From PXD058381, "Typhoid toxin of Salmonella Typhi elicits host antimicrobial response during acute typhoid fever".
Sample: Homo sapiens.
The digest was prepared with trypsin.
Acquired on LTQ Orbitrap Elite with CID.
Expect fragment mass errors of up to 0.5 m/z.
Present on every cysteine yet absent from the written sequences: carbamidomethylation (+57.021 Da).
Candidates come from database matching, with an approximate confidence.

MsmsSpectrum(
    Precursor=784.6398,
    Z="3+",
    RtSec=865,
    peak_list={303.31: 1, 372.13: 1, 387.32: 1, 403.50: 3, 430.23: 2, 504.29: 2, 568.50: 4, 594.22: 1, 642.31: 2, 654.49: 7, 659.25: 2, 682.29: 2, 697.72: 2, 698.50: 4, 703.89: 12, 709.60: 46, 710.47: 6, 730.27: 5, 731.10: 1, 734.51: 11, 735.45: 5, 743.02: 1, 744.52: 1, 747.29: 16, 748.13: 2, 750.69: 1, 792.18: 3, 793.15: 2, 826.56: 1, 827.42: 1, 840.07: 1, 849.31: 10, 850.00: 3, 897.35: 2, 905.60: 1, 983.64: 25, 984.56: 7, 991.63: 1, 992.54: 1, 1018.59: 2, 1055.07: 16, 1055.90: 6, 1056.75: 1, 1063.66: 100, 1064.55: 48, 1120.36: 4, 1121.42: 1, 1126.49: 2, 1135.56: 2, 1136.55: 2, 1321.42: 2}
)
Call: LLCNGDN(-nh3)DCGDQSDEANCRR (0.50); alternatively LLCN(-nh3)GDNDCGDQSDEANCRR (0.25)
The site of the modification is ambiguous.
Neutral mass: 2350.898 Da
Peaks accounted for, assuming the first: y6^2 = 403.50 | y9^2 = 568.50 | y11^2 = 654.49 | y12^2 = 734.51 | y13^2 = 792.18 | y17^2 = 983.64 | y18^2 = 1063.66 | y18^3 = 709.60 | y19^2 = 1120.36 | y19^3 = 747.29